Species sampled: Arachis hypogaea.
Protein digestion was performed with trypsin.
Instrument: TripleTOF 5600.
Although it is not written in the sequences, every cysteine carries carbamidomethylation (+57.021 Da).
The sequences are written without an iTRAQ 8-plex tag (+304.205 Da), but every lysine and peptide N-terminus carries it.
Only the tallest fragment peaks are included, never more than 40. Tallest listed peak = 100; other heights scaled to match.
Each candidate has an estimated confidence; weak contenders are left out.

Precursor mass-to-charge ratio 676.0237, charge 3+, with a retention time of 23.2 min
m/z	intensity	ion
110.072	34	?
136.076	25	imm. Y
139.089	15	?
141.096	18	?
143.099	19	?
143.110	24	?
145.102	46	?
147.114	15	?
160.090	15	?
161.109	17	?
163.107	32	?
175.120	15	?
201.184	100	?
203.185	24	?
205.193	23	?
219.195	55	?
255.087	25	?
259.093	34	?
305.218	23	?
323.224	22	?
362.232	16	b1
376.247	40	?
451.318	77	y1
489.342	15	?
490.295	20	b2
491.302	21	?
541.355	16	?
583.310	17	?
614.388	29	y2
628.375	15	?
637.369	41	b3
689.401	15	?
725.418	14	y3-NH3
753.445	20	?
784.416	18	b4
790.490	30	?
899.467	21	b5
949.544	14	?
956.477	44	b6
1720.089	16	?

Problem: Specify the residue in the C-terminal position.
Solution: The residue is lysine (K).

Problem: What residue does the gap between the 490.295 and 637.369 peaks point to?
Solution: The separation is 147.074, consistent with phenylalanine (F) at residue mass 147.068.

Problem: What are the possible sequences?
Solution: GQFFDGVGTAQYK (confidence 99%)

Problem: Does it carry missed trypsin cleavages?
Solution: No, none.

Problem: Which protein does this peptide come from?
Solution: Outer envelope pore protein 37, chloroplastic (Ahy_A01g000592, A0A445EKL3), residues 191 to 203 (other genes whose proteins hold it: 1).

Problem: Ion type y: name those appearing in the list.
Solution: y1 and y2.

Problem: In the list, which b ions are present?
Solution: b1, b2, b3, b4, b5 and b6.